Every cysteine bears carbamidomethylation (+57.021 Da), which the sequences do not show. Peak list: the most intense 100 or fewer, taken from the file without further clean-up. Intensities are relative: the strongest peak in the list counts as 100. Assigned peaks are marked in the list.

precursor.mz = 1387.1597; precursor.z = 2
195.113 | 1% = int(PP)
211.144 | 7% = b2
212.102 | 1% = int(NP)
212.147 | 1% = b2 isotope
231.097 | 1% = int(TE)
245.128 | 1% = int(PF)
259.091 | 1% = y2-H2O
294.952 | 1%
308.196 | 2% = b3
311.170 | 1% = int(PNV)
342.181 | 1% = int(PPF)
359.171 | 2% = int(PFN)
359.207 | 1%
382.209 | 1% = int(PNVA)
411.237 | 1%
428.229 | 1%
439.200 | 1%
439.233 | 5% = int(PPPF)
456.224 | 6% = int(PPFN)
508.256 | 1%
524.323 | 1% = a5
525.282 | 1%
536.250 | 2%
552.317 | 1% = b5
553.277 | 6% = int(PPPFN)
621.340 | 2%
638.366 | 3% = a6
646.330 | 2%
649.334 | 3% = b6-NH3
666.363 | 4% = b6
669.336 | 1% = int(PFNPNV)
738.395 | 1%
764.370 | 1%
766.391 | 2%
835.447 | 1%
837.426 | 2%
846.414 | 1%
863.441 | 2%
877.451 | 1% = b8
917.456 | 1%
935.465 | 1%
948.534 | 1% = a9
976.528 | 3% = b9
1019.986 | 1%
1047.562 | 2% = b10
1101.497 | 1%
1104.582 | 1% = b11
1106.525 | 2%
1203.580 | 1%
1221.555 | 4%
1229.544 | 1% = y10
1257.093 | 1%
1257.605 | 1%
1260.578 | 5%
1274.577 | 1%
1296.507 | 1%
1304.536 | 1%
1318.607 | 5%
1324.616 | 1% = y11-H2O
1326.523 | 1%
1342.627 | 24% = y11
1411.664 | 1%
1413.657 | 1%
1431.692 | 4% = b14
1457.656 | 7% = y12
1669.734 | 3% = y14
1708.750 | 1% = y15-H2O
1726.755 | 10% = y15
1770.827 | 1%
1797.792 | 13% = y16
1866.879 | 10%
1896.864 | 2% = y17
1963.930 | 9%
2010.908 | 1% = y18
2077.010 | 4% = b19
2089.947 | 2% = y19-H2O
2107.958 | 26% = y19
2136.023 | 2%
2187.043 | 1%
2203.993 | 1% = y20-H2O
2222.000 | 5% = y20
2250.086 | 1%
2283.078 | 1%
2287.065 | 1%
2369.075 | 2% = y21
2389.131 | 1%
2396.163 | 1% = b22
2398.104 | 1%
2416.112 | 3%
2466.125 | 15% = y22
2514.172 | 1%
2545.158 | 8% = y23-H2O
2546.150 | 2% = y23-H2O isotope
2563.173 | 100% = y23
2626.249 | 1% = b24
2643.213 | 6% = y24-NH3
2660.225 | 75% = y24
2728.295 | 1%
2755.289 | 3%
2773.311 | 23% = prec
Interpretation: IPPPFNPNVAGPDDIRNFDTAFTEE [0.99]
Modified residues: none | Formula: C125H181N31O41 | Monoisotopic mass: 2772.3031 Da | Precursor mass error: +0.6 ppm | Backbone bonds with an ion: 17 of 24 | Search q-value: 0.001 | From protein: Serine/threonine-protein kinase Sgk3 (SGK3, Q96BR1) | Location: 432-456 | Taxon: Homo sapiens | Order taken from the database: P12-D13, R16-D19, T20-F22, T23-E24

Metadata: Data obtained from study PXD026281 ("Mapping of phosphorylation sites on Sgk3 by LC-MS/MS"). Sample organism: Homo sapiens. Affinity- and ion-exchange-purified Sgk3 was reduced, alkylated with iodoacetamide, digested with GluC in urea/ammonium bicarbonate, and desalted on C18 stagetips. Nano-LC on a C18 column with a 60 min gradient, then data-dependent HCD on a Q Exactive HF or HF-X. Sample details: strain: HEK 293T cells (expression host); material: purified recombinant Sgk3 protein; extract: GluC digest. Protease: Glu-C. Charge deconvolution was applied to those fragments whose charge was readable.